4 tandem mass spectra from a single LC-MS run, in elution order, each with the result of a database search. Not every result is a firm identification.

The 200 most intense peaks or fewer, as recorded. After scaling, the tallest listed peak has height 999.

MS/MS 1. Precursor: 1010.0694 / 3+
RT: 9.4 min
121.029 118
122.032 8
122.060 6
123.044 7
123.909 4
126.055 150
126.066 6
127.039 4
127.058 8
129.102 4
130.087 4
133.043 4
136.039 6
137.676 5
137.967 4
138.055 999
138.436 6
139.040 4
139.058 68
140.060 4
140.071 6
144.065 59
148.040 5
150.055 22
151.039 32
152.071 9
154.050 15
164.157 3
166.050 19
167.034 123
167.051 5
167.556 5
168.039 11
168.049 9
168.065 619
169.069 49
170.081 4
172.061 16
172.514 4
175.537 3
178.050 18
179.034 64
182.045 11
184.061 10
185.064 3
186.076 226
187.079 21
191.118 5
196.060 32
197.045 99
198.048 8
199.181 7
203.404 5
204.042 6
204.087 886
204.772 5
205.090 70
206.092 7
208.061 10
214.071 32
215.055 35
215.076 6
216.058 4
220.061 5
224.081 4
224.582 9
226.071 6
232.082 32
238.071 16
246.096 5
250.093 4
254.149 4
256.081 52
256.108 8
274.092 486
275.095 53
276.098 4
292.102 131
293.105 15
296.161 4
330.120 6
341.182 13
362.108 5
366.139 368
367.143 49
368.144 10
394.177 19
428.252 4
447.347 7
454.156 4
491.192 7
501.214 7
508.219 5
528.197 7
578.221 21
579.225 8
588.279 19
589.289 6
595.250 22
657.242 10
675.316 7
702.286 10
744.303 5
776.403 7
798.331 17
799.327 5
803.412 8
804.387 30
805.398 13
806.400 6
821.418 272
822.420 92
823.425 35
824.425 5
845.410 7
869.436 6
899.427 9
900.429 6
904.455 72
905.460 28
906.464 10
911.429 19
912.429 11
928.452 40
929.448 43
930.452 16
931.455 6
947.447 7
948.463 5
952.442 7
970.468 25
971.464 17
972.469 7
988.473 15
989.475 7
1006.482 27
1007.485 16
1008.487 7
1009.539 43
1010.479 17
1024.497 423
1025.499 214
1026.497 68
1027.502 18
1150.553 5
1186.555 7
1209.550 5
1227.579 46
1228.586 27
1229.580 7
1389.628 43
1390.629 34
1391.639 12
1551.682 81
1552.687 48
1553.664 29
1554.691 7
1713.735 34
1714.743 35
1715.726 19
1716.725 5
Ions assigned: y3 at 394.177, y5 at 595.250, b5 at 588.279, y1-18 at 129.102, y5-17 at 578.221, oxonium HexNAc fragment at 138.055, oxonium HexNAc fragment at 144.065, oxonium HexNAc-2H2O at 168.065, oxonium HexNAc-H2O at 186.076, oxonium HexNAc at 204.087, oxonium NeuAc-H2O at 274.092, oxonium NeuAc at 292.102, oxonium HexHexNAc at 366.139, oxonium HexHexNAcNeuAc at 657.242, Y0 at 821.418, Y1 at 1024.497, Y2 at 1227.579, Y3 at 1389.628, Y4 at 1551.682, Y5 at 1713.735, imm C(cam) at 133.043, oxonium HexNAc fragment M+1 at 139.058, oxonium HexNAc fragment M+2 at 140.060, oxonium HexNAc-2H2O M+1 at 169.069, oxonium HexNAc-H2O M+1 at 187.079, oxonium HexNAc M+1 at 205.090, oxonium HexNAc M+2 at 206.092, oxonium NeuAc-H2O M+1 at 275.095, oxonium NeuAc-H2O M+2 at 276.098, oxonium NeuAc M+1 at 293.105, oxonium HexHexNAc M+1 at 367.143, oxonium HexHexNAc M+2 at 368.144, y5-17 M+1 at 579.225, Y0 M+1 at 822.420, Y0 M+2 at 823.425, Y0 M+3 at 824.425, Y1 M+1 at 1025.499, Y1 M+2 at 1026.497, Y1 M+3 at 1027.502, Y2 M+1 at 1228.586, Y2 M+2 at 1229.580, Y3 M+1 at 1390.629, Y3 M+2 at 1391.639, Y4 M+1 at 1552.687, Y5 M+1 at 1714.743
Peptide call: LISN[+2204.7724]C[+57.0215]SK selected as M+2
Confidence: 90%

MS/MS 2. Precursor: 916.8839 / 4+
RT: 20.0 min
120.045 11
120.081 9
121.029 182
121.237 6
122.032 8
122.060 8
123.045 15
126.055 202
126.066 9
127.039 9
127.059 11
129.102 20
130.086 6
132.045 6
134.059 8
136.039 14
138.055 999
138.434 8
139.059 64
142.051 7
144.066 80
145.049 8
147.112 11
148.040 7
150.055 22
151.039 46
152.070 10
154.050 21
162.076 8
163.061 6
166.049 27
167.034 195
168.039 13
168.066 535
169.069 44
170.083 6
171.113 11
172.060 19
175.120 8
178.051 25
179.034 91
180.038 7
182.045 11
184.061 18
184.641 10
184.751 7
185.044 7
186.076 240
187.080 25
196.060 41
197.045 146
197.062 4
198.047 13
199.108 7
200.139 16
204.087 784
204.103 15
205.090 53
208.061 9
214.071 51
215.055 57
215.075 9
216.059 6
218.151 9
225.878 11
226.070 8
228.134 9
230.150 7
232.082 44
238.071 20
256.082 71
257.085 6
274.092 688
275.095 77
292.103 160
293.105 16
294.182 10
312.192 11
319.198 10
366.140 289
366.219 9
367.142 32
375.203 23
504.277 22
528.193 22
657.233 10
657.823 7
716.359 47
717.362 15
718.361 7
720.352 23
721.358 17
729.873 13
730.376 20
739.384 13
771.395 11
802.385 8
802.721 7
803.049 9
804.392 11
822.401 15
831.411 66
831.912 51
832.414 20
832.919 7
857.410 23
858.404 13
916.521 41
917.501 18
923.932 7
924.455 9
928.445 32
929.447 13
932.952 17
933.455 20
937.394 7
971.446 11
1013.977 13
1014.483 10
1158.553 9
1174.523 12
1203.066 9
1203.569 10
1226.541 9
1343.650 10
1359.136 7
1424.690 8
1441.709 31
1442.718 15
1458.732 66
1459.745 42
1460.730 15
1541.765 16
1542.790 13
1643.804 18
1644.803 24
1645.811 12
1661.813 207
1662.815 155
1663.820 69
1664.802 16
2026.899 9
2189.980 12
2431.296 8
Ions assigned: nothing assigned
Peptide call: no peptide assigned

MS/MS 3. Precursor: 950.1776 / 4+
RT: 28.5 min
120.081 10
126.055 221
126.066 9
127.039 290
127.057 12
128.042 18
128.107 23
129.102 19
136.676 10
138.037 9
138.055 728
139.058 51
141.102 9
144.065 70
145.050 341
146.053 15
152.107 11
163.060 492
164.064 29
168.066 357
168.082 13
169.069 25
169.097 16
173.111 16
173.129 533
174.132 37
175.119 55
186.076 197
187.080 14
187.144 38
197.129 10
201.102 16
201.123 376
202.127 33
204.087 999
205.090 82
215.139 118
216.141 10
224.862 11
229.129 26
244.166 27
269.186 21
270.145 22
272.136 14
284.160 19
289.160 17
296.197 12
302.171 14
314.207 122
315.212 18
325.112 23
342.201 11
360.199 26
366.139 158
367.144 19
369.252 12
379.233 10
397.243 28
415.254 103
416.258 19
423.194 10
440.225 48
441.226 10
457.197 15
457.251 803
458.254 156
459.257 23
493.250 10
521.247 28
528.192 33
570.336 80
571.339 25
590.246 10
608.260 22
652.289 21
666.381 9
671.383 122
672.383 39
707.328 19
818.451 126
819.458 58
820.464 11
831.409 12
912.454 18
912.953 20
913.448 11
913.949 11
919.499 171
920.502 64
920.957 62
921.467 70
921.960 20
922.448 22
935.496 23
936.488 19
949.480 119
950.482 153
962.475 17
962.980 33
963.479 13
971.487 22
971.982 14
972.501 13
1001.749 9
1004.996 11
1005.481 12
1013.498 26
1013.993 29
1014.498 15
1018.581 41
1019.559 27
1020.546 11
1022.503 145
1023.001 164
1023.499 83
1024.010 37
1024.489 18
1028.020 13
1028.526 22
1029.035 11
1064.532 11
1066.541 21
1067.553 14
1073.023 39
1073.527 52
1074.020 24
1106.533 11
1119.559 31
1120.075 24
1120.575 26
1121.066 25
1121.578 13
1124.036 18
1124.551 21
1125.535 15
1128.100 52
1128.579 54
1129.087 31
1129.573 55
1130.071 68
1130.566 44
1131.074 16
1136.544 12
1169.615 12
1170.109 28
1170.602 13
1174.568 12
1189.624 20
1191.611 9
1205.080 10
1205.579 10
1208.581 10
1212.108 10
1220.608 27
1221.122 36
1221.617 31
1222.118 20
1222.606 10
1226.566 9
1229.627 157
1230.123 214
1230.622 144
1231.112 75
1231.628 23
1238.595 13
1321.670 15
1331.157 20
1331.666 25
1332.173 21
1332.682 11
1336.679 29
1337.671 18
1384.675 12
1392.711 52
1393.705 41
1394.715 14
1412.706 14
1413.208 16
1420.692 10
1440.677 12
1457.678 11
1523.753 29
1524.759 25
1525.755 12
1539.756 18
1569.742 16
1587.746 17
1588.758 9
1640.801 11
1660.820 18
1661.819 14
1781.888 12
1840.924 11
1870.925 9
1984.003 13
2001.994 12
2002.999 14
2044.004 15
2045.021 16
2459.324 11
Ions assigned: y1 at 175.119, y2 at 289.160, y3 at 360.199, y4 at 457.251, y4^2+ at 229.129, y5 at 570.336, y6 at 671.383, y7 at 818.451, y8 at 919.499, y11 at 1189.624, y17^2+ at 920.957, y18^2+ at 971.487, y19^2+ at 1028.020, b2 at 201.123, b3 at 314.207, b4 at 415.254, b9 at 935.496, b10 at 1066.541, b13 at 1336.679, y2-17 at 272.136, y4-17 at 440.225, y17-17^2+ at 912.454, y18-18^2+ at 962.475, y18-17^2+ at 962.980, b3-18 at 296.197, b4-18 at 397.243, b17-17 at 1781.888, a2 at 173.129, oxonium HexNAc fragment at 138.055, oxonium HexNAc fragment at 144.065, oxonium HexNAc-2H2O at 168.066, oxonium HexNAc-H2O at 186.076, oxonium HexNAc at 204.087, oxonium HexHexNAc at 366.139, oxonium Hex2HexNAc at 528.192, Y1^2+ at 1229.627, Y2^2+ at 1331.157, int(PA-28) at 141.102, int(PA) at 169.097, int(LT-28) at 187.144, int(LT-18) at 197.129, int(LT) at 215.139, int(TPA) at 270.145, int(FTIP) at 459.257, int(PATNH) at 521.247, int(PATNHM) at 652.289, oxonium HexNAc fragment M+1 at 139.058, oxonium HexNAc-2H2O M+1 at 169.069, a2 M+1 at 174.132, oxonium HexNAc-H2O M+1 at 187.080, b2 M+1 at 202.127, oxonium HexNAc M+1 at 205.090, int(LT) M+1 at 216.141, b3 M+1 at 315.212, oxonium HexHexNAc M+1 at 367.144, b4 M+1 at 416.258, y4-17 M+1 at 441.226, y4 M+1 at 458.254, y5 M+1 at 571.339, y6 M+1 at 672.383, y7 M+1 at 819.458, y7 M+2 at 820.464, y17-17^2+ M+1 at 912.953, y17-17^2+ M+2 at 913.448, y17-17^2+ M+3 at 913.949, y8 M+1 at 920.502, y17^2+ M+1 at 921.467, y17^2+ M+2 at 921.960, y18-17^2+ M+1 at 963.479, y18^2+ M+1 at 971.982, y19^2+ M+1 at 1028.526, y19^2+ M+2 at 1029.035, b10 M+1 at 1067.553, Y1^2+ M+1 at 1230.123, Y1^2+ M+2 at 1230.622, Y2^2+ M+1 at 1331.666, Y2^2+ M+2 at 1332.173, Y2^2+ M+3 at 1332.682, b13 M+1 at 1337.671
Peptide call: TVLTPATNHMGN[+1540.5285]VTFTIPANR selected as M+2
Confidence: 90%

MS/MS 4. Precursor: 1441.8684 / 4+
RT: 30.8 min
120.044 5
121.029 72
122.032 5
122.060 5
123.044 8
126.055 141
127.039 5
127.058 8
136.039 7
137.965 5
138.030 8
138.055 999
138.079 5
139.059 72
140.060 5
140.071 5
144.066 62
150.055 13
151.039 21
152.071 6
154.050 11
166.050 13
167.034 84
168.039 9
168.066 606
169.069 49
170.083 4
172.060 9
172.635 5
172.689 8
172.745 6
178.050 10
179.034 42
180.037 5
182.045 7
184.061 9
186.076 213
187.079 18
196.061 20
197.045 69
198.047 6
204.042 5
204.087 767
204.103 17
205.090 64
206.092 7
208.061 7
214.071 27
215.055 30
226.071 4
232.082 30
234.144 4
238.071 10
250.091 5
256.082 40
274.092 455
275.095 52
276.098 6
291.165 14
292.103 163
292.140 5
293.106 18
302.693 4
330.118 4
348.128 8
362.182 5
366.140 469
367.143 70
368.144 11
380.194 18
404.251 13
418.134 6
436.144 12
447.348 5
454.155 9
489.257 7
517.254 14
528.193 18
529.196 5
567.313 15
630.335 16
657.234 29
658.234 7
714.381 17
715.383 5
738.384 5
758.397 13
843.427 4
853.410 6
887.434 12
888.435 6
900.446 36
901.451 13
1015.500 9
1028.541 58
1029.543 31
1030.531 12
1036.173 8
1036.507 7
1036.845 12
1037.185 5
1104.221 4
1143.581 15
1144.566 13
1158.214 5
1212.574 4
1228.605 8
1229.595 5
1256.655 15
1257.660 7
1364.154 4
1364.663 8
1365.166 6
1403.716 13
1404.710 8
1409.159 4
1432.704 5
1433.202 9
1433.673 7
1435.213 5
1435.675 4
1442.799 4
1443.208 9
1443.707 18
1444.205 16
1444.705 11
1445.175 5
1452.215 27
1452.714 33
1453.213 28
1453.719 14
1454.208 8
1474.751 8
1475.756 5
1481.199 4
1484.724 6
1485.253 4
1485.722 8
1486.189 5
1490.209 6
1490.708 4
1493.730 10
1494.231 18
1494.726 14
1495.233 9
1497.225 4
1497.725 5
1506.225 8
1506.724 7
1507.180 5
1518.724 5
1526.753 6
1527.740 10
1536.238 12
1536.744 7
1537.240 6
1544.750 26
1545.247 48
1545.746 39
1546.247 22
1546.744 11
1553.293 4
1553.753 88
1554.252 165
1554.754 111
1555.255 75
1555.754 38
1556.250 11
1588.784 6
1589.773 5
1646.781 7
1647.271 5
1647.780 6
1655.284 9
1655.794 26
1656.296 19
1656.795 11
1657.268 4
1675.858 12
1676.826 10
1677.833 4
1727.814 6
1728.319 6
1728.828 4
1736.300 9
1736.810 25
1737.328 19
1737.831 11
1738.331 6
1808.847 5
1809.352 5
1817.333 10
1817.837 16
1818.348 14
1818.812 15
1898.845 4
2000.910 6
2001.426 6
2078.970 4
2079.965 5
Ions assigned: y3 at 291.165, y4 at 404.251, y5 at 567.313, y6 at 714.381, y8 at 900.446, y9 at 1028.541, y10 at 1143.581, y11 at 1256.655, y12 at 1403.716, b3 at 380.194, b4 at 517.254, b5 at 630.335, b6 at 758.397, b7 at 887.434, a4 at 489.257, oxonium HexNAc fragment at 138.055, oxonium HexNAc fragment at 144.066, oxonium HexNAc-2H2O at 168.066, oxonium HexNAc-H2O at 186.076, oxonium HexNAc at 204.087, oxonium NeuAc-H2O at 274.092, oxonium NeuAc at 292.103, oxonium HexHexNAc at 366.140, oxonium Hex2HexNAc at 528.193, oxonium HexHexNAcNeuAc at 657.234, Y0^2+ at 1452.215, Y1^2+ at 1553.753, oxonium HexNAc fragment M+1 at 139.059, oxonium HexNAc-2H2O M+1 at 169.069, oxonium HexNAc-H2O M+1 at 187.079, oxonium HexNAc M+1 at 205.090, oxonium HexNAc M+2 at 206.092, oxonium NeuAc-H2O M+1 at 275.095, oxonium NeuAc-H2O M+2 at 276.098, oxonium NeuAc M+1 at 293.106, oxonium HexHexNAc M+1 at 367.143, oxonium HexHexNAc M+2 at 368.144, oxonium Hex2HexNAc M+1 at 529.196, oxonium HexHexNAcNeuAc M+1 at 658.234, y6 M+1 at 715.383, b7 M+1 at 888.435, y8 M+1 at 901.451, y9 M+1 at 1029.543, y11 M+1 at 1257.660, y12 M+1 at 1404.710, Y0^2+ M+1 at 1452.714, Y0^2+ M+2 at 1453.213, Y0^2+ M+3 at 1453.719, Y1^2+ M+1 at 1554.252, Y1^2+ M+2 at 1554.754, Y1^2+ M+3 at 1555.255
Peptide call: ELHHLQEQN[+2861.0001]VSNAFLDKGEFYIGSK
Confidence: 90%

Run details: The sample material stems from Homo sapiens. Conditions of this sample: material: serum; clinical group: HLA-conferred type 1 diabetes risk; time: time of delivery. For digestion, trypsin was used. Instrument: Q Exactive HF; fragmentation: HCD.